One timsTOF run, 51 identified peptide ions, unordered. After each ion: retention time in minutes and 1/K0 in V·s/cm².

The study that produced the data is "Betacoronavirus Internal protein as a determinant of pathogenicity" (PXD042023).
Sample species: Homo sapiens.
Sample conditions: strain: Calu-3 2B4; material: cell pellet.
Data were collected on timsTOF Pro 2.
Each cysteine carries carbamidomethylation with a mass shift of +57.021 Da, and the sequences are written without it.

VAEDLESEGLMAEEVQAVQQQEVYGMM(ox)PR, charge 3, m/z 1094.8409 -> 1/K0 1.084, RT 49.5 min
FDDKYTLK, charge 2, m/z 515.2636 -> 1/K0 0.835, RT 19.6 min
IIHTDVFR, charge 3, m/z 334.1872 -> 1/K0 0.719, RT 22.5 min
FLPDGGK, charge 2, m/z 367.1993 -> 1/K0 0.731, RT 15.4 min
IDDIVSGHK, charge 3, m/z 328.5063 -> 1/K0 0.682, RT 14.1 min
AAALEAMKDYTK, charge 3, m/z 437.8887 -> 1/K0 0.796, RT 24.4 min
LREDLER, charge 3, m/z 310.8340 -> 1/K0 0.675, RT 11.6 min
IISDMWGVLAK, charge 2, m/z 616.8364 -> 1/K0 0.913, RT 45.3 min
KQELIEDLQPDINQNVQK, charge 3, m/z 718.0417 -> 1/K0 0.886, RT 35.2 min
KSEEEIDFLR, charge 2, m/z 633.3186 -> 1/K0 0.933, RT 29.2 min
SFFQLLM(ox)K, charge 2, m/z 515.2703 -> 1/K0 0.845, RT 43.2 min
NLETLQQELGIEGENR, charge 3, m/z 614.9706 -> 1/K0 0.882, RT 41.9 min
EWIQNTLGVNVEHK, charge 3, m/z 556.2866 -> 1/K0 0.859, RT 35.1 min
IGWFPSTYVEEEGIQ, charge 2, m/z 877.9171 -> 1/K0 1.127, RT 51.4 min
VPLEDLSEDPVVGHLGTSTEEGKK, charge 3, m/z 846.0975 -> 1/K0 1.073, RT 37.6 min
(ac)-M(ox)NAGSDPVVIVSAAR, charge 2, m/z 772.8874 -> 1/K0 1.107, RT 39.8 min
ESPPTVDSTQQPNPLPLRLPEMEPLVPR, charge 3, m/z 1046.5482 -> 1/K0 1.056, RT 49.2 min
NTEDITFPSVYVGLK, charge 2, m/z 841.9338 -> 1/K0 1.093, RT 46.0 min
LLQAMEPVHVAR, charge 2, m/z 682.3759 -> 1/K0 0.995, RT 28.9 min
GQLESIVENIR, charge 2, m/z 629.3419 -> 1/K0 0.978, RT 39.3 min
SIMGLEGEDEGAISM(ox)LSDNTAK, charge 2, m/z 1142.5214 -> 1/K0 1.236, RT 42.3 min
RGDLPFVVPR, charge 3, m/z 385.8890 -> 1/K0 0.785, RT 33.0 min
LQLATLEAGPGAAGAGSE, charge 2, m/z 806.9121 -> 1/K0 1.062, RT 41.4 min
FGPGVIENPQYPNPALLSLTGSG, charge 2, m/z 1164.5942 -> 1/K0 1.271, RT 52.6 min
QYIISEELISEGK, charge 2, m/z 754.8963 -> 1/K0 1.039, RT 39.9 min
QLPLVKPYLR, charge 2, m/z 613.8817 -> 1/K0 0.982, RT 33.0 min
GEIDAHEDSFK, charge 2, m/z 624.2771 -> 1/K0 0.906, RT 17.4 min
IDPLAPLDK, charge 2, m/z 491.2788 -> 1/K0 0.819, RT 38.4 min
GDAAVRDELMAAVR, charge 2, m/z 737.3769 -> 1/K0 1.005, RT 33.5 min
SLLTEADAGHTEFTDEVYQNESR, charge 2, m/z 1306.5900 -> 1/K0 1.306, RT 38.6 min
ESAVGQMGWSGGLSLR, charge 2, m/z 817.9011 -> 1/K0 1.061, RT 41.3 min
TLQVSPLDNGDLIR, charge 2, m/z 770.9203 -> 1/K0 1.031, RT 40.7 min
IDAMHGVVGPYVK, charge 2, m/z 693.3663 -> 1/K0 1.004, RT 31.1 min
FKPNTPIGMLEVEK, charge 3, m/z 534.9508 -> 1/K0 0.799, RT 37.0 min
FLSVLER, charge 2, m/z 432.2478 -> 1/K0 0.796, RT 33.7 min
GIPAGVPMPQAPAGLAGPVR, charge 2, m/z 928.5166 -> 1/K0 1.124, RT 43.3 min
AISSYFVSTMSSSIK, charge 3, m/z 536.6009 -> 1/K0 0.870, RT 42.5 min
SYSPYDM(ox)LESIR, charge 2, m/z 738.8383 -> 1/K0 1.023, RT 37.3 min
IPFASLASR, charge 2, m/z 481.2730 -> 1/K0 0.823, RT 34.3 min
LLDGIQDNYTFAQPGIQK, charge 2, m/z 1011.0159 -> 1/K0 1.175, RT 42.2 min
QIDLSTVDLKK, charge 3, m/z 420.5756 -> 1/K0 0.748, RT 29.4 min
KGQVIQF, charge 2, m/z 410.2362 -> 1/K0 0.746, RT 26.1 min
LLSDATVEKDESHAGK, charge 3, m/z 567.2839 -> 1/K0 0.839, RT 16.1 min
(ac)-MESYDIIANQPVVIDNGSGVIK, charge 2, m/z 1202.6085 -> 1/K0 1.332, RT 51.7 min
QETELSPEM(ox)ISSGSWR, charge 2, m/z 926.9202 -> 1/K0 1.100, RT 36.2 min
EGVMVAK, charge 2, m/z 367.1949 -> 1/K0 0.720, RT 12.6 min
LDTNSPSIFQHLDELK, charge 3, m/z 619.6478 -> 1/K0 0.846, RT 42.1 min
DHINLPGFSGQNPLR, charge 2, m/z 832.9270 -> 1/K0 1.081, RT 39.5 min
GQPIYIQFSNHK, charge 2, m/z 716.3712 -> 1/K0 1.005, RT 28.1 min
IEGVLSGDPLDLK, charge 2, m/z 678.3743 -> 1/K0 1.024, RT 43.2 min
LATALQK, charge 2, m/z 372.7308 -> 1/K0 0.724, RT 13.3 min